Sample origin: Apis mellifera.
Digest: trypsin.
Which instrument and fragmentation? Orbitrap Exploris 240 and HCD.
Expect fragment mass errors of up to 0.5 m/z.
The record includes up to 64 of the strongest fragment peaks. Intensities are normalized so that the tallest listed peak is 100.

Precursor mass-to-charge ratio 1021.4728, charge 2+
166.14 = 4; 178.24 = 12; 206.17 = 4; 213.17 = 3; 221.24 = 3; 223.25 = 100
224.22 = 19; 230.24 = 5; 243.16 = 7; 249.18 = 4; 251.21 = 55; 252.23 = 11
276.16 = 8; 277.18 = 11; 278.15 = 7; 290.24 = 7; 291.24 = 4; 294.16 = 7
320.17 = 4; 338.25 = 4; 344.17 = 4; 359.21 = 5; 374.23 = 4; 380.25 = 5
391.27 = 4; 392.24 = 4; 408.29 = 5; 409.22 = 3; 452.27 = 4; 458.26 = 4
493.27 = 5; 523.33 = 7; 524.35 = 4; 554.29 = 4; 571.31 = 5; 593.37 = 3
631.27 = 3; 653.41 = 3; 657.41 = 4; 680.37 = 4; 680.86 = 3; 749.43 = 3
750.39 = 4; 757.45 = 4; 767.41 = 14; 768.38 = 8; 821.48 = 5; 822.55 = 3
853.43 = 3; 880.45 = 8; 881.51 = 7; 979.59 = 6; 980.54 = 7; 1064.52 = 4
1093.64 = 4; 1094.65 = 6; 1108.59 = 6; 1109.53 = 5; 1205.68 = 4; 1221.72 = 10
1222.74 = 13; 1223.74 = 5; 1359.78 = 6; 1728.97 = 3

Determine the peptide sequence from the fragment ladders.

For precursor m/z 1021.4728 and charge 2+: neutral mass 2040.931 Da.

For the y series, read from the C-terminus and start from water plus a proton (19.018):
y1 166.14: +147.12 = tentatively F, or M(+15.99)
y2 294.16: +128.02 = K/Q
y3 408.29: +114.13 = N
y4 571.31: +163.02 = Y
y6 821.48: +250.17 = a gap that could be C + F, or C + M(+15.99), or H + L/I, or S + Y
How far from the last y ion to MH+? 1220.46 = unidentified residues

b series, read from the N-terminus, starting from a proton (1.007):
b2 251.21: +250.20 = a gap that could be C + F, or C + M(+15.99), or H + L/I, or S + Y
b3 338.25: +87.04 = S
b4 452.27: +114.02 = N
b5 523.33: +71.06 = A
b7 767.41: +244.08 = a gap that could be D + E, or F + P, or L/I + M, or M(+15.99) + P
b8 880.45: +113.04 = L/I
b9 979.59: +99.14 = V
b10 1093.64: +114.05 = N
b11 1221.72: +128.08 = K/Q

Reading, N- to C-terminus: {250.20}SNA{244.08}LVN(K/Q){250.17}YN(K/Q){147.12} (unresolved stretches are given as masses). L stands for leucine or isoleucine, which have the same mass.

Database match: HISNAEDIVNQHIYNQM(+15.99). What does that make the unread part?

The gap of 250.20 is HI, calculated 250.143.
The gap of 244.08 is ED, calculated 244.070.
The gap of 250.17 is HI, calculated 250.143.
The gap of 147.12 is M(+15.99), calculated 147.035.
Calculated mass 2040.932 Da; observed 2040.931 Da.

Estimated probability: 99%
Peaks accounted for:
y1	166.14
y2	294.16
y3	408.29
y4	571.31
y6	821.48
b2	251.21
b3	338.25
b4	452.27
b5	523.33
b7	767.41
b8	880.45
b9	979.59
b10	1093.64
b11	1221.72
y2-H2O	276.16
y2-NH3	277.18
y3-NH3	391.27
y4-NH3	554.29
b3-H2O	320.17
b7-H2O	749.43
b7-NH3	750.39
a2	223.25
b7 isotope	768.38
y6 isotope	822.55